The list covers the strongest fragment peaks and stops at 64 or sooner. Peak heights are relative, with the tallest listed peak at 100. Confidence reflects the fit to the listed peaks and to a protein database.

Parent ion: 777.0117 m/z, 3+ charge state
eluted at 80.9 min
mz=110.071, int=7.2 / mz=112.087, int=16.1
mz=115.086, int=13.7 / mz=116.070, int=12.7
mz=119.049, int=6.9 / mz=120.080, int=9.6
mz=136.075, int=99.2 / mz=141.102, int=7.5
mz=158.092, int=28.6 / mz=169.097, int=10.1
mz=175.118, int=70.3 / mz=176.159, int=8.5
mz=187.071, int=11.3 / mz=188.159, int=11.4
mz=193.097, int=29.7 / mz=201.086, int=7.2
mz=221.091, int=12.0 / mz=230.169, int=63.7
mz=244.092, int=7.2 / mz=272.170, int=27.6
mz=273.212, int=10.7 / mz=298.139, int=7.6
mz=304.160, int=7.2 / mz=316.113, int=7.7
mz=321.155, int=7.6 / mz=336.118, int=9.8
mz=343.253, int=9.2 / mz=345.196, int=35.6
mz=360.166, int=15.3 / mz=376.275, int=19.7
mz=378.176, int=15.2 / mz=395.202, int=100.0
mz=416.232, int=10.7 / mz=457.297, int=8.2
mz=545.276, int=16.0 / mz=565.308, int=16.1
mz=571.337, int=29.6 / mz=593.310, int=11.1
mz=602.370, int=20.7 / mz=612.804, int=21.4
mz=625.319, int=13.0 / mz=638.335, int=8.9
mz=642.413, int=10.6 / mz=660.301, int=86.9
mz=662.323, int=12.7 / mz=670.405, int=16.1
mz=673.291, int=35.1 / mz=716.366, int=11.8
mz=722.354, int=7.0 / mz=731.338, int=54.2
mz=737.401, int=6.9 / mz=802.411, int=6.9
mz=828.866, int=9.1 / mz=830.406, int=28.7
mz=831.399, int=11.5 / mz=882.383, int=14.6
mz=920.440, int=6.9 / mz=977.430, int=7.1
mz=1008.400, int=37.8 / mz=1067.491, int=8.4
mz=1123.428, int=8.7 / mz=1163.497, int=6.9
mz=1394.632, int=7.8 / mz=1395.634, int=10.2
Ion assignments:
y(1)	175.12
y(3)	395.20
y(5)	673.29
y(8)	1008.40
y(9)	1123.43
b(1)	345.20
b(2)	416.23
b(3)	545.28
b(4)	660.30
b(5)	731.34
b(6)	830.41
b(13)^2+	828.87
y(1)-NH3	158.09
y(2)-NH3	321.16
y(3)-NH3	378.18
a(6)	802.41
internal DA	187.07
internal YG-CO	193.10
internal AE	201.09
internal YG	221.09
internal AED	316.11
internal DGY	336.12
immonium R-NH3	112.09
immonium Y	136.08
whole tag	230.17
ID: [+229.1629]-DAEDAVYGRDGYDYDGYR - almost certain
Modified residues: a TMT 6/10/11-plex tag on the N-terminus
Chemical formula: C98[13C]4H142N25[15N]O37
Intensity explained: 64%
Cleavages seen: 11 of 17
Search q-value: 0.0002
Species: Homo sapiens
Residues whose order the peaks leave open: Y7-R9, G11-D13, Y14-D15, G16-Y17

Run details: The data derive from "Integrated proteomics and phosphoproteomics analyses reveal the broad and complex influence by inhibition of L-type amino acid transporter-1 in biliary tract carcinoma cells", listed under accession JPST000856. The sample derives from Homo sapiens. Sample details: strain: KKU-100; material: biliary tract cancer cells; extract: whole proteome. The protease used was trypsin. Spectra were acquired on Q Exactive.